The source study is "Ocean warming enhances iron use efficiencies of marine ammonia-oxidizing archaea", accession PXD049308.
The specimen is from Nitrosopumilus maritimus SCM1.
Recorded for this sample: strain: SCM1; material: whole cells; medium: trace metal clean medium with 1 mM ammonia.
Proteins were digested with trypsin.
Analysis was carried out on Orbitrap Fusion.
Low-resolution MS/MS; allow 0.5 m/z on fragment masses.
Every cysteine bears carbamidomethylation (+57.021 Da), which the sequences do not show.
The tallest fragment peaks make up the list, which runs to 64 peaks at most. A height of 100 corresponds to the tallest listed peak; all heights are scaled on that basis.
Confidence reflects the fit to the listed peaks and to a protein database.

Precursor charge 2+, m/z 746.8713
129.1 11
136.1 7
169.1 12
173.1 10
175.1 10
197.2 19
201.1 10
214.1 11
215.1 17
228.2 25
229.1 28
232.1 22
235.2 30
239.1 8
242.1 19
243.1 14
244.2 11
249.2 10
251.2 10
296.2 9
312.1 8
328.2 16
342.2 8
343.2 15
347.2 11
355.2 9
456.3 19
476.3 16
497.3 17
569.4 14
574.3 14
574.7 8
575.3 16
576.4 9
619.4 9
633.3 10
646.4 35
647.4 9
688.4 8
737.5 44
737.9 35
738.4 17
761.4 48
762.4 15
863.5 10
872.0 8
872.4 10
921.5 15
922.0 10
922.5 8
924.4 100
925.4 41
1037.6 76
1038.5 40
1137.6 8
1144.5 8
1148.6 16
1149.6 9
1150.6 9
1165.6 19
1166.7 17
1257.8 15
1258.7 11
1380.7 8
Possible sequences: {"IDVQLYDAVEDGR": "very high, 99%"}
Mods: none | Elemental formula: C64H101N17O24 | Explained intensity: 56% | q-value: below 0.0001 | Measured neutral mass: 1491.728 Da | Order taken from the database: I1-D2
Interpreted peaks: y(1) = 175.1; y(2) = 232.1; y(3) = 347.2; y(4) = 476.3; y(5) = 575.3; y(6) = 646.4; y(7) = 761.4; y(8) = 924.4; y(9) = 1037.6; y(10) = 1165.6; b(2) = 229.1; b(3) = 328.2; b(4) = 456.3; b(5) = 569.4; y(2)-H2O = 214.1; y(2)-NH3 = 215.1; a(2) = 201.1; precursor-H2O 2+ = 737.5; immonium Y = 136.1; y(6) M+1 = 647.4; y(7) M+1 = 762.4; y(8) M+1 = 925.4; y(9) M+1 = 1038.5; y(10) M+1 = 1166.7